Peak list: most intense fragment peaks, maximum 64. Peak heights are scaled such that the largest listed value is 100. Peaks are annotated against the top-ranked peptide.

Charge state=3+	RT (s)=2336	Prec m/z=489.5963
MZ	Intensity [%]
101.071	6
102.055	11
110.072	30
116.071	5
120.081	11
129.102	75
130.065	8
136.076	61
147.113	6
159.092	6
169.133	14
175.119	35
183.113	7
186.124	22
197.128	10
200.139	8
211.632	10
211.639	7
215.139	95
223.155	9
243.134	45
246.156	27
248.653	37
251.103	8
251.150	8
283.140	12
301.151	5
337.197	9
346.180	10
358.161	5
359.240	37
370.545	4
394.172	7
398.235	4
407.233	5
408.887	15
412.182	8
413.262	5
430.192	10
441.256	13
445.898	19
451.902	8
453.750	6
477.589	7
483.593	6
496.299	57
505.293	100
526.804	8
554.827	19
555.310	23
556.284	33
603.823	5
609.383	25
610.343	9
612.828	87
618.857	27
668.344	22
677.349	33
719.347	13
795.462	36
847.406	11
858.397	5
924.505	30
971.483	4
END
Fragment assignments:
175.119  y1 +R
246.156  y2 +A
359.240  y3 +I
496.299  y4 +H
248.653  y4++
609.383  y5 +L
795.462  y6 +W
398.235  y6++
924.505  y7 +E
526.804  y8++ +K
555.310  y9++ +G
370.545  y9+++
612.828  y10++ +D
408.887  y10+++
677.349  y11++ +E
451.902  y11+++
243.134  b2 +LE
358.161  b3 +D
858.397  b7
971.483  b8 +L
453.750  y7-H2O++
603.823  y10-H2O++
668.344  y11-H2O++
215.139  a2
483.593  parent-H2O+++
186.124  internal GK
223.155  internal LH-CO
251.150  internal LH
301.151  internal DGK
430.192  internal EDGK
102.055  imm. E
110.072  imm. H
159.092  imm. W
Top hit: LEDGKEWLHIAR - 99%
Cleavages seen: 11 of 11
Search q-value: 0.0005
Order not shown by the fragments: none

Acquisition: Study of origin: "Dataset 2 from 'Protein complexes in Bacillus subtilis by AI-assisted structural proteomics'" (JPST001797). Sample source (organism): Bacillus subtilis subsp. subtilis str. 168. Digest: trypsin. The instrument was Q Exactive HF.